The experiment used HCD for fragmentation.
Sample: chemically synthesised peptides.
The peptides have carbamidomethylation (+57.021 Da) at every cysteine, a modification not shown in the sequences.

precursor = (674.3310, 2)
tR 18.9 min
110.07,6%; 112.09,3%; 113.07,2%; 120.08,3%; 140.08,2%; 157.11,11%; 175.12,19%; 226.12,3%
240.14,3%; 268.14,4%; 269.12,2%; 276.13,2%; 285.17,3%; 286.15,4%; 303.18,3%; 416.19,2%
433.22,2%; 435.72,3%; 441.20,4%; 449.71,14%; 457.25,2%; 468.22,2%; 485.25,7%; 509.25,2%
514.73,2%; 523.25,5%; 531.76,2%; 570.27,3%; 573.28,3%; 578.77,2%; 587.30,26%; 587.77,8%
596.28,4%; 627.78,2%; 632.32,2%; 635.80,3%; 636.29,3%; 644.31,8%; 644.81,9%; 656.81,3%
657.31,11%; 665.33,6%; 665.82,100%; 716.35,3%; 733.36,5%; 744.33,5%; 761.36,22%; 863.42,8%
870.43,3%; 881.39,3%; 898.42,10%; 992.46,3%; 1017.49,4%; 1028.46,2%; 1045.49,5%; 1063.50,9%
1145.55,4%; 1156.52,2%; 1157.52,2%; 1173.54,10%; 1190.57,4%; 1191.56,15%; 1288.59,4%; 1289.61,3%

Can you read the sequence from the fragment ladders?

A precursor at m/z 674.3310 with charge 2+ means a neutral mass of 1346.647 Da.

y ladder (C-terminus first), start = water + proton (19.018):
y1 175.12: +156.10 = R
y2 303.18: +128.06 = Q
y ion 716.35: +413.17 = a gap, left open
y ion 863.42: +147.07 = F
y ion 992.46: +129.04 = E
y ion 1063.50: +71.04 = A
y ion 1191.56: +128.06 = Q
Step from the last y ion to MH+: 156.09 = R

Reading from the N-terminal end, the b series starts at a proton (1.007):
b2 285.17: +284.16 = a gap (could be Q + R, in either order)
b4 485.25: +200.08 = a gap (could be A + E, in either order)
b5 632.32: +147.07 = F
b6 761.36: +129.04 = E
b7 898.42: +137.06 = H
b8 1045.49: +147.07 = F
b9 1173.54: +128.05 = Q
Subtract the last b ion from the whole peptide (MH+, less water): 156.10 = R

Record: peptide RQAEFEHFQR, matched; mass 1346.648 Da, calculated.

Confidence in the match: very strong, 99%
Peaks accounted for:
imm H 110.07
imm R-NH3 112.09
imm F 120.08
y1-H2O 157.11
y1 175.12
b2-NH3 268.14
internal FQ 276.13
b2 285.17
y2-NH3 286.15
y2 303.18
y3-NH3 433.22
b7-NH3²⁺ 441.20
b7²⁺ 449.71
a4 457.25
b4-NH3 468.22
b4 485.25
b8-NH3²⁺ 514.73
b8²⁺ 523.25
y4-NH3 570.27
b9-NH3²⁺ 578.77
y9²⁺ 596.28
b5 632.32
precursor-H2O²⁺ 665.33
precursor-NH3²⁺ 665.82
y5 716.35
a6 733.36
b6-NH3 744.33
b6 761.36
y6 863.42
a7 870.43
b7-NH3 881.39
b7 898.42
y7 992.46
a8 1017.49
b8-NH3 1028.46
b8 1045.49
y8 1063.50
a9 1145.55
b9-NH3 1156.52
b9-NH3 isotope 1157.52
b9 1173.54
y9 1191.56